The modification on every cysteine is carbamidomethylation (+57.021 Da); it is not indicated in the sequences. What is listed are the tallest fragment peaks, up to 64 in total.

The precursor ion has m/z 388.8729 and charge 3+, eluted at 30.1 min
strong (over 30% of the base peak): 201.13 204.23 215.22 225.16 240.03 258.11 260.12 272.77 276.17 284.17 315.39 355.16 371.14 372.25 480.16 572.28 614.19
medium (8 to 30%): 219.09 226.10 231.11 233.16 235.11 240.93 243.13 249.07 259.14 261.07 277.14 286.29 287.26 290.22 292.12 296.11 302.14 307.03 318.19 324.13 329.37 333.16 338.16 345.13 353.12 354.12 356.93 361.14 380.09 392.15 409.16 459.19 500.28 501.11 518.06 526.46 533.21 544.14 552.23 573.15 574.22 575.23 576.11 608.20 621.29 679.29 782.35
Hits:
- LSHAYLFEGK	near certain, 99%
Modifications: none; Formula: C55H81N13O15; Monoisotopic mass: 1163.5975 Da; Precursor mass error: -0.5 ppm; Cleavages seen: 8 of 9; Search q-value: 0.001; Protein match: DNA polymerase III subunit delta' (holB, P37540); Protein positions: 28-37; Neutral mass: 1163.597 Da
Peaks accounted for:
- 201.13: b2
- 204.23: y2
- 333.16: y3
- 338.16: b3
- 409.16: b4
- 480.16: y4
- 526.46: y9^2
- 572.28: b5

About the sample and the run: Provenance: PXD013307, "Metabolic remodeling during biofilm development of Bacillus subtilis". Taxon: Bacillus subtilis subsp. subtilis NCIB 3610 = ATCC 6051 = DSM 10. Experimental condition: strain: NCIB 3610; material: pellicle biofilm cells; time: 32 h. Proteins were digested with trypsin. MS/MS fragmentation: HCD. MS2 resolution: low (0.5 m/z tolerance).